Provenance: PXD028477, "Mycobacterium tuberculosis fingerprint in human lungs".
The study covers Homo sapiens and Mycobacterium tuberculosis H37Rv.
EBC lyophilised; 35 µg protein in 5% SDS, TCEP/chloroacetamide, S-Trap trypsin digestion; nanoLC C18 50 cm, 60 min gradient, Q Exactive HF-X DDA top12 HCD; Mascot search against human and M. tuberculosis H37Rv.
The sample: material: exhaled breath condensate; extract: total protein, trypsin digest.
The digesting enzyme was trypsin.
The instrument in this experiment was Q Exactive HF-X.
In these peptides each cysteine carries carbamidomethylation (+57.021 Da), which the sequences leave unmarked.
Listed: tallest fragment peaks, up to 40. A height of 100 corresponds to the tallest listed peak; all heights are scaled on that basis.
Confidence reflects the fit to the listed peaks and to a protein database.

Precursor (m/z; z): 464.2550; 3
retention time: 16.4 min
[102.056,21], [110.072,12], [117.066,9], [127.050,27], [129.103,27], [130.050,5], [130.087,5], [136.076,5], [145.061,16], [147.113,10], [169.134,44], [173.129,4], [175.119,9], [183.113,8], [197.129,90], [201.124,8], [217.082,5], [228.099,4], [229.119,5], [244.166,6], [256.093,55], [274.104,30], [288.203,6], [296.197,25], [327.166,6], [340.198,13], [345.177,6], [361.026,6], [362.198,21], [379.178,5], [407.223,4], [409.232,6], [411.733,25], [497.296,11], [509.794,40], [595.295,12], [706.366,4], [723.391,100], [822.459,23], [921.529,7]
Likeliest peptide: GSEVPVVPEHGRK, secure, 99%
Modifications: none | Elemental formula: C60H99N19O19 | Monoisotopic mass: 1389.7365 Da | Precursor error: +4.8 ppm | Share of listed intensity explained: 86% | Backbone bonds with an ion: 8 of 12 | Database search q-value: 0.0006 | Protein match: Alpha-2-macroglobulin (A2M, Q7SIH1) | Neutral mass: 1389.743 Da | Specificity: one end was not made by the enzyme
Fragment ions:
723.391 → y6
197.129 → int. VP
256.093 → b3-H2O
169.134 → int. VP-CO
509.794 → y9²⁺
274.104 → b3
127.050 → b2-H2O
129.103 → y1-H2O
296.197 → int. VPV
411.733 → y7²⁺
822.459 → y7
102.056 → imm E
362.198 → y6²⁺
145.061 → b2
110.072 → imm H
497.296 → y4
147.113 → y1
117.066 → a2
201.124 → int. EV-CO
921.529 → y8
229.119 → int. EV
130.087 → y1-NH3
217.082 → int. SE
706.366 → y6-NH3